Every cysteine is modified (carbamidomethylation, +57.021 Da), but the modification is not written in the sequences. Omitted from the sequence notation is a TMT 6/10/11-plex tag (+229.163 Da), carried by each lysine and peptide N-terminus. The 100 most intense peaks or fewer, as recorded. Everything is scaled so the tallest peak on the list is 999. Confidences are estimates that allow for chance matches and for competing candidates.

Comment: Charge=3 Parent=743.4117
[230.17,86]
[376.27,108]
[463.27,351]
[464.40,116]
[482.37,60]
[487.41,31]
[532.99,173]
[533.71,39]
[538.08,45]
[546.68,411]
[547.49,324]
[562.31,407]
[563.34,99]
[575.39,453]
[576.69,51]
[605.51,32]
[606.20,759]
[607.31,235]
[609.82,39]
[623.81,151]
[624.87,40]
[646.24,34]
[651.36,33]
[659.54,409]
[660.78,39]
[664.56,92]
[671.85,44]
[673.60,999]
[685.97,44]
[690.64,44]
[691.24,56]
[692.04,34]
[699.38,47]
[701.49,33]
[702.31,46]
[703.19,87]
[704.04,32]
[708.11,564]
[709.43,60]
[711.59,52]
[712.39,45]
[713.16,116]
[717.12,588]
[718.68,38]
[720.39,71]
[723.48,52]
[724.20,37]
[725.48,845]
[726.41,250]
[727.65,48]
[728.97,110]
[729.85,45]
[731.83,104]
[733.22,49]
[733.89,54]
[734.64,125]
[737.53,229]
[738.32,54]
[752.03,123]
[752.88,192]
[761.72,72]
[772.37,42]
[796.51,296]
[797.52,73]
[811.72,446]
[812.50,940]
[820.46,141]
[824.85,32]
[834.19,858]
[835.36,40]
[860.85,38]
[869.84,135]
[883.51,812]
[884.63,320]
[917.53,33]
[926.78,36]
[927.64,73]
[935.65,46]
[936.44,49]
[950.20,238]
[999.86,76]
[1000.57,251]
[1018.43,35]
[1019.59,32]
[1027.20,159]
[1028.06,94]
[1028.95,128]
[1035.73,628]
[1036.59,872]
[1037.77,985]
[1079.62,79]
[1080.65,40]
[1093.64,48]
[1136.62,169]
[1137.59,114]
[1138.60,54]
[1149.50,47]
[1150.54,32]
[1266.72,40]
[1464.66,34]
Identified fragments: y1 (376.27), y2 (463.27), y2+i (464.40), b4²⁺ (482.37), b5²⁺ (546.68), y3 (562.31), y3+i (563.34), b6²⁺ (575.39), b3 (606.20), b3+i (607.31), b7²⁺ (623.81), b8-H2O²⁺ (664.56), b8²⁺ (673.60), b9-H2O²⁺ (708.11), b9²⁺ (717.12), y4 (725.48), y4+i (726.41), precursor-H2O³⁺ (737.53), b10²⁺ (752.88), y5 (796.51), y5+i (797.52), y11²⁺ (811.72), b11²⁺ (834.19), y12²⁺ (869.84), y6 (883.51), y6+i (884.63), y8 (1079.62), y8+i (1080.65), y9 (1136.62), y9+i (1137.59), b6 (1149.50), b6+i (1150.54)
Ranked matches:
- TCDKEGPVSAYVSK - almost certain, 99%
Calculated monoisotopic mass: 2227.2127 Da
Mass error: +0.3 ppm
Share of listed intensity explained: 56%
Species: Saccharomyces cerevisiae
Order not shown by the fragments: T1-C2

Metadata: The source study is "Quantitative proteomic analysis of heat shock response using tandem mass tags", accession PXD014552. Organism: Saccharomyces cerevisiae. Recorded for this sample: run type: fraction series; method: TMT 2-plex, multinotch SPS-MS3, Orbitrap Fusion; fraction: fraction 19. Fragment masses are of low resolution, good to about 0.5 m/z.